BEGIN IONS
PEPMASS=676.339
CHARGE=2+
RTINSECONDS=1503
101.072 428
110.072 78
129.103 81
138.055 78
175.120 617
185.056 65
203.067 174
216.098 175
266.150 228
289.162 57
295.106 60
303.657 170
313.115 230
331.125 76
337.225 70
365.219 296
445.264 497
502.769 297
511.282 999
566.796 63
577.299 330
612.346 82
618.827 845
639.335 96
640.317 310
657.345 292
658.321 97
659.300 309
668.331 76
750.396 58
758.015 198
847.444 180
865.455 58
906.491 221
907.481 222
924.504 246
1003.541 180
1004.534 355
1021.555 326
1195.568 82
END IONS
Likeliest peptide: DSQPPAVPDNRR
Probability correct: 99%
Modifications: none
Formula: C55H90N20O20
Bond coverage: 7 of 11
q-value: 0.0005
Protein's organism: Homo sapiens
Precursor neutral mass: 1350.663 Da
Residues the ladder does not order: P5-V7, P8-D9, N10-R11
Labelled peaks:
511.282,y9²⁺
618.827,y11²⁺
175.120,y1
445.264,y3
101.072,Imm-Q
1004.534,y9-NH3
577.299,int(PPAVPD)
1021.555,y9
640.317,y5-NH3
502.769,y9-NH3²⁺
365.219,int(PPAV)
657.345,y5
924.504,y8
313.115,b3-H2O
266.150,int(PPA)
907.481,y8-NH3
906.491,y8-H2O
1003.541,y9-H2O
216.098,int(SQ)
203.067,b2
639.335,y5-H2O
331.125,b3
185.056,b2-H2O
566.796,y10-NH3²⁺

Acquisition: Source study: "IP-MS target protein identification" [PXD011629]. Recorded for this sample: material: SDS-PAGE gel band of immunoprecipitate; treatment: immunoprecipitation with monoclonal antibody; extract: antibody pull-down, in-gel digest. The protein sample was treated with trypsin for digestion. Precursors were fragmented using HCD.